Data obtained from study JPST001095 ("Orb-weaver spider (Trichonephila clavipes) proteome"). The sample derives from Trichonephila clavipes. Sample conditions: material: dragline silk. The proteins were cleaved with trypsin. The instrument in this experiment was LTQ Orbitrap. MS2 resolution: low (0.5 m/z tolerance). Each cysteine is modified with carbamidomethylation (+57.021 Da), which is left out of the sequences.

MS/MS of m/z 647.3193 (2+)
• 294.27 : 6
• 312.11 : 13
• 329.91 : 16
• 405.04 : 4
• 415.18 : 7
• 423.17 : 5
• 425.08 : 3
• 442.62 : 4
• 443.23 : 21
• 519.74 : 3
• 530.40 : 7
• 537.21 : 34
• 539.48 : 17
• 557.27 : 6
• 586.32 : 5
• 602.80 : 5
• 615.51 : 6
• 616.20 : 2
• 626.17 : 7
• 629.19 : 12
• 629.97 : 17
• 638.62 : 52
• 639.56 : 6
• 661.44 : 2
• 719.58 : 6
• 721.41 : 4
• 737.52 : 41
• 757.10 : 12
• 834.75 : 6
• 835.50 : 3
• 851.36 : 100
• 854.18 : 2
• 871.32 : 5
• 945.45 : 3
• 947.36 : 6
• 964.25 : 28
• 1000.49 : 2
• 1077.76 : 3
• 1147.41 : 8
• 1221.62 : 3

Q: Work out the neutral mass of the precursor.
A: 1292.624 Da, i.e. (m/z − 1.00728) × 2.

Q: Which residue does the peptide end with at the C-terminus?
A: Lysine, written K.

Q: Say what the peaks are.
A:
mz,ion
294.27,y2+ +M(ox)K
423.17,y3+ +E
537.21,y4+ +N
737.52,y6+ +SI
851.36,y7+ +N
964.25,y8+ +I
539.48,y9++ +L
329.91,b3+ +DTL
443.23,b4+ +I
557.27,b5+ +N
757.10,b7+ +SI
871.32,b8+ +N
1000.49,b9+ +E
1147.41,b10+ +M(ox)
405.04,y3-H2O+
947.36,y8-NH3+
312.11,b3-H2O+
425.08,b4-H2O+
626.17,b6-H2O+
415.18,a4+
638.62,precursor-H2O++

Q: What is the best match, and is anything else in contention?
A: DTLINSINEM(ox)K
P(correct): 0.99

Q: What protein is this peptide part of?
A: Major ampullate spidroin 3B variant 3 (MaSp3B3, A0A8X6WIM3), residues 65 to 75 (not unique: other genes encoding it, 3).

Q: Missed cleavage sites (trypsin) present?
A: Zero missed sites.

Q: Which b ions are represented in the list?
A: b3, b4, b5, b7, b8, b9 and b10.